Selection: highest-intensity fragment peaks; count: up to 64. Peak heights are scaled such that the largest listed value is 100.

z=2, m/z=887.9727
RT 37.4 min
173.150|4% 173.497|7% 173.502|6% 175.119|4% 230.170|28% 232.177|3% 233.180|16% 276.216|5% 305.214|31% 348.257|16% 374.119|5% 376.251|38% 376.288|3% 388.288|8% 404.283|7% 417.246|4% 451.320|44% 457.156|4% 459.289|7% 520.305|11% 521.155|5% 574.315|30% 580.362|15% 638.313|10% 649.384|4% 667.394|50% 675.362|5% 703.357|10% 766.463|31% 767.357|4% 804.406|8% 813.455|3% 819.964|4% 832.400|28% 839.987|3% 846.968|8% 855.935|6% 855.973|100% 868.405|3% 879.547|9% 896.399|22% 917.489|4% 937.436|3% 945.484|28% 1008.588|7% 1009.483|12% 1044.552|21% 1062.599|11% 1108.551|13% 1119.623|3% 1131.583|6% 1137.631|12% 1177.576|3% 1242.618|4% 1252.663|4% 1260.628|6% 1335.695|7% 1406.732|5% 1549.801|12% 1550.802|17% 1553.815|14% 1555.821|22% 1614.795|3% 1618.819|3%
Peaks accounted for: y(1) +K[+304.2071] = 451.320, y(2) +E = 580.362, y(3) +S = 667.394, y(4) +V = 766.463, y(5) +I = 879.547, y(6) +E = 1008.588, y(7) +E = 1137.631, y(8) +D = 1252.663, b(1) +[+304.2071]-A = 376.251, b(3) +M[+15.9949]D = 638.313, b(4) +E = 767.357, b(5) +E = 896.399, b(6) +I = 1009.483, b(7) +V = 1108.551, y(3)-H2O = 649.384, y(7)-H2O = 1119.623, y(9)-CH4SO = 1335.695, b(2)-CH4SO = 459.289, b(3)-CH4SO = 574.315, b(4)-CH4SO = 703.357, b(5)-CH4SO = 832.400, b(6)-CH4SO = 945.484, b(7)-CH4SO = 1044.552, b(8)-CH4SO = 1131.583, b(8)-H2O = 1177.576, b(9)-CH4SO = 1260.628, a(1) = 348.257, a(5) = 868.405, p-CH4SO++ = 855.973, internal DEE = 374.119, internal M[+15.9949]DEE = 521.155, whole tag = 305.214
Peptide candidates:
* [+304.2071]-AM[+15.9949]DEEIVSEK[+304.2071] - 99%
Modifications: a TMTpro tag on the N-terminus, oxidation on M2 and a TMTpro tag on K10 | Monoisotopic mass: 1773.9316 Da | Precursor error: -0.4 ppm | Bond coverage: 9 of 9 | Order taken from the database: none

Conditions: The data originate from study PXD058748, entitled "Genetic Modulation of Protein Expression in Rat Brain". Species: Rattus norvegicus. Sample conditions: material: whole brain. Enzymatic digestion was performed using trypsin. Mass spectrometer Orbitrap Fusion, fragmentation HCD.